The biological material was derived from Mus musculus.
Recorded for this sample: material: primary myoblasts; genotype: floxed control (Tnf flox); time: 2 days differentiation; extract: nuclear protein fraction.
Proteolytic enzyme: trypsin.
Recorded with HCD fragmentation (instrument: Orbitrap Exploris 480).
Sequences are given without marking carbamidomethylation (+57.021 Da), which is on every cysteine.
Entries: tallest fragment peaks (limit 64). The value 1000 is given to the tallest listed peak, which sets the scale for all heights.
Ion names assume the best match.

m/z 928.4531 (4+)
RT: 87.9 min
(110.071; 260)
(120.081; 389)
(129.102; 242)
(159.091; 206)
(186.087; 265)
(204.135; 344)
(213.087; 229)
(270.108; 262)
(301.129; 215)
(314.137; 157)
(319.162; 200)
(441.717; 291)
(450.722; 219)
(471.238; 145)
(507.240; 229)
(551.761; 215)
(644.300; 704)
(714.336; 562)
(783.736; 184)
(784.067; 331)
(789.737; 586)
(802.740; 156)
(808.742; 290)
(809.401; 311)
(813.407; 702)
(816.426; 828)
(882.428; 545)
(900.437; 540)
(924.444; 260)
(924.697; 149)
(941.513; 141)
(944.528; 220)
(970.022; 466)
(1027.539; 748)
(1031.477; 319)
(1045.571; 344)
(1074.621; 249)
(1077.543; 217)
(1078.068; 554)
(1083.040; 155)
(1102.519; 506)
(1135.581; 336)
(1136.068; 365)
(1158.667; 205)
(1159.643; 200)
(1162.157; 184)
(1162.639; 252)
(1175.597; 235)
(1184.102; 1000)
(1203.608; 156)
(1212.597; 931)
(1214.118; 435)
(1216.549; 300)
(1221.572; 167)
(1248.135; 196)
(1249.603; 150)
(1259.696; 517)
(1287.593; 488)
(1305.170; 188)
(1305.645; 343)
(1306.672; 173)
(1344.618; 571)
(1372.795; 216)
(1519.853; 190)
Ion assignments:
y2 +GK 204.135
y3 +D 319.162
y7 816.426
y8 +K 944.528
y9 +T 1045.571
y10 +L 1158.667
y11 +T 1259.696
y12 +I 1372.795
y13 +F 1519.853
y16 2+ +SQF 941.513
y17 2+ +G 970.022
y18 2+ +N[Deamidated] 1027.539
y19 2+ +T 1078.068
y20 2+ +D 1135.581
y21 2+ +P 1184.102
y21 3+ 789.737
y22 2+ +G 1212.597
y22 3+ 808.742
y23 2+ +A 1248.135
y24 2+ +N 1305.170
b2 +HY 301.129
b4 +GI 471.238
b6 +GW 714.336
b7 +V 813.407
b8 +S 900.437
b8 2+ 450.722
b9 +M 1031.477
b10 +A 1102.519
b10 2+ 551.761
b11 +N 1216.549
b12 +A 1287.593
b12 2+ 644.300
b13 +G 1344.618
y1-H2O 129.102
y21-NH3 2+ 1175.597
y22-H2O 2+ 1203.608
b8-H2O 882.428
b8-H2O 2+ 441.717
b9-H2O 2+ 507.240
int. AN 186.087
int. PD 213.087
int. GPD 270.108
int. PDT 314.137
immonium H 110.071
immonium F 120.081
immonium W 159.091
Suggested sequence: HYGIGWVSMANAGPDTN[Deamidated]GSQFFITLTKPTWLDGK, probability 98%
Calculated monoisotopic mass: 3709.7875 Da; Mass error: -1.1 ppm; Share of listed intensity explained: 80%; Source protein: Peptidyl-prolyl cis-trans isomerase C (Ppic, P30412); Species: Mus musculus